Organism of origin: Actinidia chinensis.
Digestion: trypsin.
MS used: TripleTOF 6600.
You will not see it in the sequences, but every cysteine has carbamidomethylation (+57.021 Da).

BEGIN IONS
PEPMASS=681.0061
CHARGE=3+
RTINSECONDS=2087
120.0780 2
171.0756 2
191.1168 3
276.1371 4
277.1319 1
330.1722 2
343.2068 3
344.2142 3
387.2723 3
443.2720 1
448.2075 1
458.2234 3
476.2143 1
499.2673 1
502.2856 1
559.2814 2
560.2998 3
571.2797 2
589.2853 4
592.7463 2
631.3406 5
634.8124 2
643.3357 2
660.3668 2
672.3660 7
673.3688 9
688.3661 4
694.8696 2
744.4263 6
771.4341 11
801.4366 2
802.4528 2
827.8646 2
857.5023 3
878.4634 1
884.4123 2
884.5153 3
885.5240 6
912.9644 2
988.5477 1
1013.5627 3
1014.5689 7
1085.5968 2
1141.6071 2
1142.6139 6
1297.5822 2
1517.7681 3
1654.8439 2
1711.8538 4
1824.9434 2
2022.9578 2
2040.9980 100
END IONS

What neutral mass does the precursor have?
2039.996 Da [(m/z − 1.00728) × 3].

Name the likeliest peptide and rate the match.
1) TDLGHEDREMLIEDLVR	confident, 99%

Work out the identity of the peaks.
330.1722: b3, 387.2723: y3, 592.7463: b10++, 631.3406: y5, 694.8696: y11++, 744.4263: y6, 827.8646: b14++, 857.5023: y7, 884.4123: b15++, 912.9644: y15++, 988.5477: y8, 1297.5822: b11, 1517.7681: y12, 1654.8439: y13, 1711.8538: y14, 1824.9434: y15, 2040.9980: precursor
Apparently also in the isolation window: AFGAELVLTDPAR, charge 2, m/z 680.36; its peaks: 343.2068: y3, 476.2143: b5, 559.2814: y5, 672.3660: y6, 688.3661: b7, 771.4341: y7, 884.5153: y8, 1013.5627: y9